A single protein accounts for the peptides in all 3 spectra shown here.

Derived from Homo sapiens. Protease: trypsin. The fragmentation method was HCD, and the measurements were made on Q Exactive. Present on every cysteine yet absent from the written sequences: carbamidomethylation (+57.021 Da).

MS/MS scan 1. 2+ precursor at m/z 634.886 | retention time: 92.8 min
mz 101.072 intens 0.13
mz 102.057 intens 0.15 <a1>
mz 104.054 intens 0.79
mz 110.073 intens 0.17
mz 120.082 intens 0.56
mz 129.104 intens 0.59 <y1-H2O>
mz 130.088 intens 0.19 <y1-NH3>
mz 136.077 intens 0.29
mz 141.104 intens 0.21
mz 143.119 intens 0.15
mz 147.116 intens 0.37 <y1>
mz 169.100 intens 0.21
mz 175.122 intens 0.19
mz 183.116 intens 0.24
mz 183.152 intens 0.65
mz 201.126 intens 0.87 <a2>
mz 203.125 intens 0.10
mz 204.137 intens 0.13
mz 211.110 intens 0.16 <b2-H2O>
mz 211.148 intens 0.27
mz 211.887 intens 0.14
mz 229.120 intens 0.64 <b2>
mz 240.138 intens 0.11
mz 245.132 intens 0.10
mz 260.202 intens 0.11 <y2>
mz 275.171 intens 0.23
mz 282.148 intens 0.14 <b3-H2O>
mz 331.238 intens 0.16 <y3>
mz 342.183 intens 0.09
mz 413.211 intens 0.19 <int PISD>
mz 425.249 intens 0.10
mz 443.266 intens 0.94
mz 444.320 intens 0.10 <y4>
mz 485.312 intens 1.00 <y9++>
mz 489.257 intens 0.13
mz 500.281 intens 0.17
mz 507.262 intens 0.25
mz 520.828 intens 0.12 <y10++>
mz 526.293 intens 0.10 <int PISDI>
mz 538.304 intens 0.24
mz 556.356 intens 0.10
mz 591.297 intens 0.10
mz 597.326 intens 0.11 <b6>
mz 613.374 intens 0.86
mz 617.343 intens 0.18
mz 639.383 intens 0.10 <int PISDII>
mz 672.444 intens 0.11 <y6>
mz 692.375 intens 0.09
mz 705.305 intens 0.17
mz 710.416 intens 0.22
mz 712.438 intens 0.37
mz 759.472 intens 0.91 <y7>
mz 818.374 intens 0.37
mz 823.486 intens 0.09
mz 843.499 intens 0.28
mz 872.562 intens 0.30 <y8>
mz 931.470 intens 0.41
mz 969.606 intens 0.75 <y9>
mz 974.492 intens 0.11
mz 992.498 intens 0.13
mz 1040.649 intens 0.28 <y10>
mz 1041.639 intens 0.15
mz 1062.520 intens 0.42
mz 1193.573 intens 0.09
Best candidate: EVAPISDIIAIK (very strong)

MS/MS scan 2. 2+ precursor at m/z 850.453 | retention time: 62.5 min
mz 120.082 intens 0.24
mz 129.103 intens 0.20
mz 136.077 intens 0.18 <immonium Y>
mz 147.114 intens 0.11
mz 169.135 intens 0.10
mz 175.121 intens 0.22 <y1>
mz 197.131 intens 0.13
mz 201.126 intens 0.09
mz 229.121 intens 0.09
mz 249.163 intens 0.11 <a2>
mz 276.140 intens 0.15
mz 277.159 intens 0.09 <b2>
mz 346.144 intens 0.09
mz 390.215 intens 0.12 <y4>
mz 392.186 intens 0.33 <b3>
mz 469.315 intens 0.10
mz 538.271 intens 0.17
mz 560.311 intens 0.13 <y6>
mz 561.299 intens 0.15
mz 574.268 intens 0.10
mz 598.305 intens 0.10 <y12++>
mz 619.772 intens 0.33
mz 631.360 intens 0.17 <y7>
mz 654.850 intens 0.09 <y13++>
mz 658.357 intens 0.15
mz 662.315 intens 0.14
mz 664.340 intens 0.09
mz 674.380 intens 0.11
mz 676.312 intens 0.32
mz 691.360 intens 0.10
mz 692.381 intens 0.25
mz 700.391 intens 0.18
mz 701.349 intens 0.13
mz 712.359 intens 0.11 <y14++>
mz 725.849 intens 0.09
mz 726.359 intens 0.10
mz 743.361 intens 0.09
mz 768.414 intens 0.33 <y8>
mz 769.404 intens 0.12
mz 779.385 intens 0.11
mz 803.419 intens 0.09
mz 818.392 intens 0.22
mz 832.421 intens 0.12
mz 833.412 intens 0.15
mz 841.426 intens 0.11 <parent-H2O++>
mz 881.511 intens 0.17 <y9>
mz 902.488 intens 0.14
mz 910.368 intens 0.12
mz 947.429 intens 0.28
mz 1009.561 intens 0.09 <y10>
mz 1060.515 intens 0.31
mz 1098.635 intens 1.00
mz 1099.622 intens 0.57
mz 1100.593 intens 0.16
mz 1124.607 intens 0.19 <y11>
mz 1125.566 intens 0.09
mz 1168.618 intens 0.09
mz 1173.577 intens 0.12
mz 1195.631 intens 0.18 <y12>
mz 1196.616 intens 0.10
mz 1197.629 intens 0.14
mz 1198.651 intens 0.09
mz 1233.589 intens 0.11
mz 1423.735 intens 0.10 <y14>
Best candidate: LYDLADQLHAAVGASR (very strong)

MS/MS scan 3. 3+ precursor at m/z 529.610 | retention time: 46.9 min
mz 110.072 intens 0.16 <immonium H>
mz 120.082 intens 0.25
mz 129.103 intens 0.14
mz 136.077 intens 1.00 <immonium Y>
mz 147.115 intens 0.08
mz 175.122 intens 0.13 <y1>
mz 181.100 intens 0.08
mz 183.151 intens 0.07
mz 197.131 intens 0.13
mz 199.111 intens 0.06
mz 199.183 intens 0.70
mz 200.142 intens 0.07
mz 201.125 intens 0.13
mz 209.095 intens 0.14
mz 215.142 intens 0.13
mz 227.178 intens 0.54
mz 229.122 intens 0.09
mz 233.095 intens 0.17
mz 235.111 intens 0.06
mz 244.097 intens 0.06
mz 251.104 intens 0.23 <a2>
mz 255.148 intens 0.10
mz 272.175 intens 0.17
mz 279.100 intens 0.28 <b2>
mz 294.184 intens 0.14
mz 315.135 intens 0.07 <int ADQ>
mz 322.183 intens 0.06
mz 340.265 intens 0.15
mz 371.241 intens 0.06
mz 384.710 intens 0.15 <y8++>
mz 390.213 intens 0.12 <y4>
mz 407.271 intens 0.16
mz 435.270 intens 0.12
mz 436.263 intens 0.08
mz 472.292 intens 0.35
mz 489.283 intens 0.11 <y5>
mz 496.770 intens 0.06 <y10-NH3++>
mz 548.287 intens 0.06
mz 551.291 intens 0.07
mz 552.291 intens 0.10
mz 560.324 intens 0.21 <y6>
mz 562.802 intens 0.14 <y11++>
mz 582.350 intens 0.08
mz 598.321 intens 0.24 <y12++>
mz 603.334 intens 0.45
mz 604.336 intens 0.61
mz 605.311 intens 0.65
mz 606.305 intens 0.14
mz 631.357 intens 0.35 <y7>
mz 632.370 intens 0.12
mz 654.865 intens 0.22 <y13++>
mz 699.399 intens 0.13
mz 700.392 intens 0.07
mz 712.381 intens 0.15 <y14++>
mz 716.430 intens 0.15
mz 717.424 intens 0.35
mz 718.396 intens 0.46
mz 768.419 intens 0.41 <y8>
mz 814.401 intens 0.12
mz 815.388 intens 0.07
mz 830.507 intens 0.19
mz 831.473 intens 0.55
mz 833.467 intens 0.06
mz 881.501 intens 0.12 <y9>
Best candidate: YDLADQLHAAVGASR (very strong)

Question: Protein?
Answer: Electron transfer flavoprotein subunit alpha, mitochondrial (ETFA, P13804).

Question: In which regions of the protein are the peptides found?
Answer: EVAPISDIIAIK (128-139), LYDLADQLHAAVGASR (234-249), YDLADQLHAAVGASR (235-249).

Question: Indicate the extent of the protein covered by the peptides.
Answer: Coverage: 28 of 333 residues, 8%.